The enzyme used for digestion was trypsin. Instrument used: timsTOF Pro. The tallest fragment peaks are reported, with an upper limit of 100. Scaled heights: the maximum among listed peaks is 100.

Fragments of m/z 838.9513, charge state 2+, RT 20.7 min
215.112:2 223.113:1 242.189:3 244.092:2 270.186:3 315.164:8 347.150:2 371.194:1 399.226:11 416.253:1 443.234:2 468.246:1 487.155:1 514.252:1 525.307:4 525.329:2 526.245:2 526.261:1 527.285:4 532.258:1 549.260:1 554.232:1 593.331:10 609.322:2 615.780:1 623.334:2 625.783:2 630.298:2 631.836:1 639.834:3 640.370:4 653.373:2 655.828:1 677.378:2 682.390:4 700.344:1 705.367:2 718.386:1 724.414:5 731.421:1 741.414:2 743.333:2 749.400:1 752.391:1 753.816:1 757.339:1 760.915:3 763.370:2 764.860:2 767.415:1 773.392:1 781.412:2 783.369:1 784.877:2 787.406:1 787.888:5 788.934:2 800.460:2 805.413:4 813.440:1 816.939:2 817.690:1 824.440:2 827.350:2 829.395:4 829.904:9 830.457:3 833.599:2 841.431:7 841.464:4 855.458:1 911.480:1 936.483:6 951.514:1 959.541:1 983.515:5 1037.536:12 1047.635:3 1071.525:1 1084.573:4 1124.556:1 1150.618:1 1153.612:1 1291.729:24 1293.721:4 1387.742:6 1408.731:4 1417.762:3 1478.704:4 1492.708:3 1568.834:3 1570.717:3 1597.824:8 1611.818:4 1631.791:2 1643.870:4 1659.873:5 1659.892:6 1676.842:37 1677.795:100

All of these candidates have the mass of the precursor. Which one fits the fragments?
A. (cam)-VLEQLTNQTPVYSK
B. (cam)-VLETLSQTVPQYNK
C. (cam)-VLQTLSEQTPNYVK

(cam)-VLEQLTNQTPVYSK, option A.

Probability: 90%
Fragment annotation:
242.189 → a2
270.186 → b2
399.226 → b3
527.285 → b4
593.331 → y5
623.334 → b5-NH3
639.834 → y11++
640.370 → b5
741.414 → b6
752.391 → y13-NH3++
760.915 → y13++
805.413 → y7-NH3
855.458 → b7
936.483 → y8
983.515 → b8
1037.536 → y9
1084.573 → b9
1150.618 → y10